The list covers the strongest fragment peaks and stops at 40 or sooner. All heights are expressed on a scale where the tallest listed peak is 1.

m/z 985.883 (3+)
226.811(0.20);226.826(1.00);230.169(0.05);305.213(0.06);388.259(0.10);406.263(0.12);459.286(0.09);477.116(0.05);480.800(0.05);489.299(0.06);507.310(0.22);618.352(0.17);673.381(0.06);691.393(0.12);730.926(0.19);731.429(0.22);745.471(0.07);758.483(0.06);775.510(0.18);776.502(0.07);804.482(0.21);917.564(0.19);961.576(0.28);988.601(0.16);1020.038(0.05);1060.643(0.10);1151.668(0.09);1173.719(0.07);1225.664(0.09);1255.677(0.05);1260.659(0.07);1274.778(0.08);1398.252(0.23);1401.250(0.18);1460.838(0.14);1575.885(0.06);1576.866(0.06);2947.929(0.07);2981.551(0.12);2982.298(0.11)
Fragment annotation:
775.51 y4
388.26 y4++
961.58 y6 +GQ[Deamidated]
1060.64 y7 +V
1173.72 y8 +L
1274.78 y9 +T
1460.84 y11 +GE
730.93 y11++
1575.89 y12 +D
1020.04 y16++
406.26 b1 +[TMTpro]-T
507.31 b2 +T
691.39 b4 +PS
804.48 b5 +I
917.56 b6 +I
988.60 b7 +A
1151.67 b8 +Y
758.48 y4-NH3
489.30 b2-H2O
673.38 b4-H2O
305.21 whole tag
731.43 y11++ iso1
Match: [TMTpro]-TTPSIIAYTQDGETLVGQ[Deamidated]PAK[TMTpro]R, near certain
Molecular formula: C118[13C]14H217N29[15N]4O42 | Backbone bonds with an ion: 14 of 21 | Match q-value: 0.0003 | Neutral mass: 2954.627 Da

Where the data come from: Proteolysis was carried out with trypsin. Acquisition was done on Orbitrap Fusion Lumos.